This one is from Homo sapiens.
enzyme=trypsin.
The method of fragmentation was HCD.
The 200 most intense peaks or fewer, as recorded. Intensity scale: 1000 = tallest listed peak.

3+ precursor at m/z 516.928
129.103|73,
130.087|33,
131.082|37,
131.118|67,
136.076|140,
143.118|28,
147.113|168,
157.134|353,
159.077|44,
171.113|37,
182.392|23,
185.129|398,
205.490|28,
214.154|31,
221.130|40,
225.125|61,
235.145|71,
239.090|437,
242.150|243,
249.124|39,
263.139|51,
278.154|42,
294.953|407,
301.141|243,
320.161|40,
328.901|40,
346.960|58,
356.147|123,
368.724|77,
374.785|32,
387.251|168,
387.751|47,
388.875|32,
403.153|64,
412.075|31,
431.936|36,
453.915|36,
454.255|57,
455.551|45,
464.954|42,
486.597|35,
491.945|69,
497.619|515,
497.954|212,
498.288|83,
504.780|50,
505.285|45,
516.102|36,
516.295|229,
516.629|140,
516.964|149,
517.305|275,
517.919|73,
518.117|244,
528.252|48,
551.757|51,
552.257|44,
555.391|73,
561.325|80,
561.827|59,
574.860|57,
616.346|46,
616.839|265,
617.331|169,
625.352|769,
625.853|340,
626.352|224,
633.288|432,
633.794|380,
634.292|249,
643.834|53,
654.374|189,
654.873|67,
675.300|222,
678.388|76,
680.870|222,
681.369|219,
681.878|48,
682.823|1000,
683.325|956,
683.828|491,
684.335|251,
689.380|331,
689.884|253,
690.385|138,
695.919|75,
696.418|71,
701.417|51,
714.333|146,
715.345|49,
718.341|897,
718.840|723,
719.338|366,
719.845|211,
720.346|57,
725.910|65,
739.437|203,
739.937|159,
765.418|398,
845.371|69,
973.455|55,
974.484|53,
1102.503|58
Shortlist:
- IAVYEKMWSYMK, 99%
Modifications: none
Chemical formula: C73H109N15O18S2
Intensity explained: 43%
Organism: Homo sapiens
Precursor neutral mass: 1547.762 Da
Residues the ladder does not order: S9-Y10
Peak annotations: 129.103 (y1-H2O), 130.087 (y1-NH3), 136.076 (imm Y), 147.113 (y1), 157.134 (a2), 185.129 (b2), 278.154 (y2), 455.551 (y10 3+), 528.252 (y4), 551.757 (y8 2+), 552.257 (y8 2+ M+1), 633.288 (y9 2+), 633.794 (y9 2+ M+1), 634.292 (y9 2+ M+2), 682.823 (y10 2+), 683.325 (y10 2+ M+1), 683.828 (y10 2+ M+2), 684.335 (y10 2+ M+3), 714.333 (y5), 718.341 (y11 2+), 718.840 (y11 2+ M+1), 719.338 (y11 2+ M+2), 719.845 (y11 2+ M+3), 845.371 (y6), 973.455 (y7), 1102.503 (y8)